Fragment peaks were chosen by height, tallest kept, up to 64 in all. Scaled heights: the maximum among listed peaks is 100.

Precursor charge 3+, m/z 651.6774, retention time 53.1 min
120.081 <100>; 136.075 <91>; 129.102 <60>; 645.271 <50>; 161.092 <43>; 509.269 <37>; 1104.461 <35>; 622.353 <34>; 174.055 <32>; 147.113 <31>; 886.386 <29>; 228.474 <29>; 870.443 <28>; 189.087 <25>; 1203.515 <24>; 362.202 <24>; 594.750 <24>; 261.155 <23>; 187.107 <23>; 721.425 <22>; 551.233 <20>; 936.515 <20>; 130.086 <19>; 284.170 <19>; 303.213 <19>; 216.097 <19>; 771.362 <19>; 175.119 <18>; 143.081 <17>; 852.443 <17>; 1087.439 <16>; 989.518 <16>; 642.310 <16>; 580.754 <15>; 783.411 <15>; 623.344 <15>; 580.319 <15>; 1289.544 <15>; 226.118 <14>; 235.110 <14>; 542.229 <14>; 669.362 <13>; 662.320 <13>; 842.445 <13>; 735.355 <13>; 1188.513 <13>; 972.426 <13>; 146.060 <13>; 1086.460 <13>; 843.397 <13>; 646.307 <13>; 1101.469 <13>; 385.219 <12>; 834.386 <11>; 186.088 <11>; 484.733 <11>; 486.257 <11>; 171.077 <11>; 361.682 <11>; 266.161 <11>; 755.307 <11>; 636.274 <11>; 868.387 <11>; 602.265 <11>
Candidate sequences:
#1 LRSPSQGGSFSQVIFTNK (confidence 99%)
Modifications: none | Monoisotopic mass: 1952.0116 Da | Error: -0.6 ppm | Intensity explained: 33% | Cleavages seen: 10 of 17 | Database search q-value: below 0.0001 | Organism: Homo sapiens | Neutral mass: 1952.010 Da | Order not shown by the fragments: L1-Q6, S11-Q12
Peak labels:
120.081 <100> [immonium F]; 136.075 <91> [?]; 129.102 <60> [y1-H2O]; 645.271 <50> [?]; 161.092 <43> [?]; 509.269 <37> [y4]; 1104.461 <35> [?]; 622.353 <34> [y5]; 174.055 <32> [?]; 147.113 <31> [y1]; 886.386 <29> [?]; 228.474 <29> [?]; 870.443 <28> [b9]; 189.087 <25> [?]; 1203.515 <24> [?]; 362.202 <24> [y3]; 594.750 <24> [?]; 261.155 <23> [y2]; 187.107 <23> [?]; 721.425 <22> [y6]; 551.233 <20> [?]; 936.515 <20> [y8]; 130.086 <19> [y1-NH3]; 284.170 <19> [?]; 303.213 <19> [?]; 216.097 <19> [?]; 771.362 <19> [?]; 175.119 <18> [?]; 143.081 <17> [?]; 852.443 <17> [b9-H2O]; 1087.439 <16> [?]; 989.518 <16> [?]; 642.310 <16> [?]; 580.754 <15> [?]; 783.411 <15> [b8]; 623.344 <15> [?]; 580.319 <15> [?]; 1289.544 <15> [?]; 226.118 <14> [?]; 235.110 <14> [?]; 542.229 <14> [?]; 669.362 <13> [b6]; 662.320 <13> [?]; 842.445 <13> [a9]; 735.355 <13> [?]; 1188.513 <13> [?]; 972.426 <13> [?]; 146.060 <13> [?]; 1086.460 <13> [?]; 843.397 <13> [?]; 646.307 <13> [?]; 1101.469 <13> [?]; 385.219 <12> [?]; 834.386 <11> [?]; 186.088 <11> [?]; 484.733 <11> [?]; 486.257 <11> [?]; 171.077 <11> [?]; 361.682 <11> [?]; 266.161 <11> [?]; 755.307 <11> [?]; 636.274 <11> [?]; 868.387 <11> [?]; 602.265 <11> [?]

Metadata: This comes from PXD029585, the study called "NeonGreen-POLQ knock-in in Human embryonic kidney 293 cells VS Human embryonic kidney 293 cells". Derived from Homo sapiens. Conditions of this sample: strain: HEK-293T; material: nuclear extract; extract: mNeonGreen-Trap immunoprecipitation. The peptides come from proteins digested with trypsin. Measured on Orbitrap Exploris 480 (HCD).